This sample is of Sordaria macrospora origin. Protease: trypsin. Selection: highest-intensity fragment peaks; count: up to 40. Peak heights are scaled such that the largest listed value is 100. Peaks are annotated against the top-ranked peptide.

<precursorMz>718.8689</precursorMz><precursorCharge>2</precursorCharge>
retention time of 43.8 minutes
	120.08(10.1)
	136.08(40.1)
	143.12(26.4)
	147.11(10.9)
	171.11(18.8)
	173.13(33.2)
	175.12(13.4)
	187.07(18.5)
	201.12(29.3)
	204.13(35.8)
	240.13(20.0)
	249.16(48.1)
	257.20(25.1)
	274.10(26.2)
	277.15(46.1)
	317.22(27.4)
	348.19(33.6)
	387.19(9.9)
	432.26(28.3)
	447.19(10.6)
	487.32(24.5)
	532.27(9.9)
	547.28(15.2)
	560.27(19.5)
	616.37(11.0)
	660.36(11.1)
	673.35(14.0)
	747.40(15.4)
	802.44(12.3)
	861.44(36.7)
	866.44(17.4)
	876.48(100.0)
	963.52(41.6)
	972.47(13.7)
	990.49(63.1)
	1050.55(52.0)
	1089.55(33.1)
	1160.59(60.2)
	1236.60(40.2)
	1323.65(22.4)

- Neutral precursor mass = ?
  The m/z less the proton mass (1.00728), all multiplied by 2, is 1435.723 Da.

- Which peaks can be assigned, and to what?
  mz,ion
147.11,y1 +K
204.13,y2 +G
317.22,y3 +I
487.32,y5 +GI
616.37,y6 +E
876.48,y8 +PY
963.52,y9 +S
1050.55,y10 +S
1236.60,y12 +GE
1323.65,y13 +S
201.12,b2 +LS
387.19,b4 +GE
240.13,b3-H2O
173.13,a2
143.12,int. GI-CO
171.11,int. GI
187.07,int. GE
274.10,int. SGE
447.19,int. PYEG
560.27,int. PYEGI
673.35,int. PYEGII
136.08,Imm-Y

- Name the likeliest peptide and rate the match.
  1. LSGESSPYEGIIGK - 99%

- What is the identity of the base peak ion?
  The annotation at m/z 876.48 is y8, which stands for the last 8 residues (PYEGIIGK), charge 1+.

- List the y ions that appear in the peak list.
  y1, y2, y3, y5, y6, y8, y9, y10, y12 and y13.